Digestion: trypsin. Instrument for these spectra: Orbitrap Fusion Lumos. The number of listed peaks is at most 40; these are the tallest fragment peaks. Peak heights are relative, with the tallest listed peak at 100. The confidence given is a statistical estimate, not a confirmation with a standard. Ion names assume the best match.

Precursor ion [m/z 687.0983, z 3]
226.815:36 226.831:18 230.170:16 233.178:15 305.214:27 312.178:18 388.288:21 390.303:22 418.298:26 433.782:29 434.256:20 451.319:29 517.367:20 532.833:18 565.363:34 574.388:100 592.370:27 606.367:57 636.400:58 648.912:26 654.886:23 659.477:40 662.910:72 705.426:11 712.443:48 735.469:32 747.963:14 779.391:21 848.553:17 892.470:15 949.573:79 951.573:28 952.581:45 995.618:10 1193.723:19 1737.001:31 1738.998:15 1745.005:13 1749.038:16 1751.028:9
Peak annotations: 451.32 [y1 +K(tmtpro)], 565.36 [y2 +N], 636.40 [y3 +A], 735.47 [y4 +V], 848.55 [y5 +L], 995.62 [y6 +F], 1193.72 [y8 +PT], 434.26 [b1 +(tmtpro)-E], 433.78 [b2++ +K(tmtpro)], 532.83 [b4++ +PT], 606.37 [b5++ +F], 662.91 [b6++ +L], 712.44 [b7++ +V], 747.96 [b8++ +A], 305.21 [intact tag]
ID: (tmtpro)-EK(tmtpro)PTFLVANK(tmtpro) (firm, 99%)
Chemical formula: C77[13C]21H162N16[15N]6O24
Monoisotopic mass: 2058.2659 Da
Precursor error: +3.5 ppm
Backbone bonds with an ion: 8 of 9
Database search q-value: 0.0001
Order not shown by the fragments: P3-T4